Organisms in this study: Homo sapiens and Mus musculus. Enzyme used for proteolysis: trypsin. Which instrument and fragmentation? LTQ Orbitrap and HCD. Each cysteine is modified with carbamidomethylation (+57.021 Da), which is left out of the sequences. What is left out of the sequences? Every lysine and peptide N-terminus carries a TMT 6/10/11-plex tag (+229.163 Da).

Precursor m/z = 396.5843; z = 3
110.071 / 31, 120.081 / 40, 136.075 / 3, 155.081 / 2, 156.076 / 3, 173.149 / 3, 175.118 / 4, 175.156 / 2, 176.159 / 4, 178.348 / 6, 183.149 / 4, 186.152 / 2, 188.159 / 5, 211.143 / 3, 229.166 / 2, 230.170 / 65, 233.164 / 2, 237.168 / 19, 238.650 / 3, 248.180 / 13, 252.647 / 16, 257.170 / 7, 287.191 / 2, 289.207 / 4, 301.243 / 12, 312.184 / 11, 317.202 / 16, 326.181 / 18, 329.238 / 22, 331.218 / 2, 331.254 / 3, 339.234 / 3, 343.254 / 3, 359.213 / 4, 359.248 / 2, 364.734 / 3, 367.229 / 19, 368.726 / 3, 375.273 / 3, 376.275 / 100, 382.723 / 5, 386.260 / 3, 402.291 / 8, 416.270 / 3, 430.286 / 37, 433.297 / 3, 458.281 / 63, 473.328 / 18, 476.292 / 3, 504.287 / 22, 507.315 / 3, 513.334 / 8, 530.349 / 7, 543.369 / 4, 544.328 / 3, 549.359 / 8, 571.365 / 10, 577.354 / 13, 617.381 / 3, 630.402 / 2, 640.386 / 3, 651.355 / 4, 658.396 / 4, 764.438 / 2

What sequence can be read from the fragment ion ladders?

The precursor is at m/z 396.5843, its charge is 3+, and its neutral mass is 1186.731 Da.

y series, reading in from the C-terminus, initial value water plus a proton (19.018):
y1 376.275: +357.257 = K(+229.16)
y2 473.328: +97.053 = P
y3 530.349: +57.021 = G
y4 617.381: +87.032 = S
Gap from the last y ion to MH+: 570.36 = unidentified residues

b series, reading in from the N-terminus, initial value a proton (1.007):
b1 329.238: +328.231 = V with the terminal +229.16
b2 458.281: +129.043 = E
b3 571.365: +113.084 = L/I
b4 658.396: +87.031 = S
Gap from the last b ion to MH+ - H2O: 511.33 = unidentified residues

The peptide assignment is VELSGPK, for which the calculated mass is 1186.733 Da. The ladders do not distinguish L from I.

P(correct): 98%
Peak annotations:
  376.275 y1
  230.170 whole tag
  458.281 b2
  430.286 a2
  329.238 b1
  237.168 y2^2
  473.328 y2
  301.243 a1
  571.365 b3
  530.349 y3
  543.369 a3
  658.396 b4
  617.381 y4
  640.386 b4-H2O
  155.081 internal-GP
  359.248 y1-NH3
  630.402 a4